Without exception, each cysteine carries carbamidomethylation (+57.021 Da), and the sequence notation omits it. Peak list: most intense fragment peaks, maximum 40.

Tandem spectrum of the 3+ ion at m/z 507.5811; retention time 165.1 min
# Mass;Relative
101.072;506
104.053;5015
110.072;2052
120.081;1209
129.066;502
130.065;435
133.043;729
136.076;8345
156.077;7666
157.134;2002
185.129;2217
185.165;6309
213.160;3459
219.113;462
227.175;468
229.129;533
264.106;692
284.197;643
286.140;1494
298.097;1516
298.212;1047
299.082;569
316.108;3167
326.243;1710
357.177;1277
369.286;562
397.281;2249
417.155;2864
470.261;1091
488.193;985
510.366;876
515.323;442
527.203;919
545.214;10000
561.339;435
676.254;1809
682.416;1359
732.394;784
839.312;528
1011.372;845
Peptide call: VILALGDYMGATCH
Estimated confidence: 99%
Mods: only the fixed ones | Chemical formula: C66H105N17O20S2 | Calculated monoisotopic mass: 1519.7163 Da | From protein: Eukaryotic initiation factor 4A-II (EIF4A2, Q14240) | Residues: 120-133 | Species: Homo sapiens
Identified fragments:
y1	156.077
y2	316.108
y3	417.155
y4	488.193
y5	545.214
y6	676.254
y7	839.312
y9	1011.372
b2	213.160
b3	326.243
b4	397.281
b5	510.366
b7	682.416
y2-H2O	298.097
y5-H2O	527.203
y5-H2O²⁺	264.106
a2	185.165
a4	369.286
GA-CO internal	101.072
GA internal	129.066
LA-CO internal	157.134
LA internal	185.129
IL internal	227.175
LGD internal	286.140
ILA internal	298.212
ALGD internal	357.177
M immonium	104.053
H immonium	110.072
C(cam) immonium	133.043
Y immonium	136.076

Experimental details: Sample origin: Homo sapiens. The sample: material: formalin-fixed paraffin-embedded tumor tissue; clinical group: diffuse large B-cell lymphoma; mixed: patient tumor and super-SILAC cell line standard; extract: tryptic peptides, strong anion exchange fractionation. Dissociation method: HCD.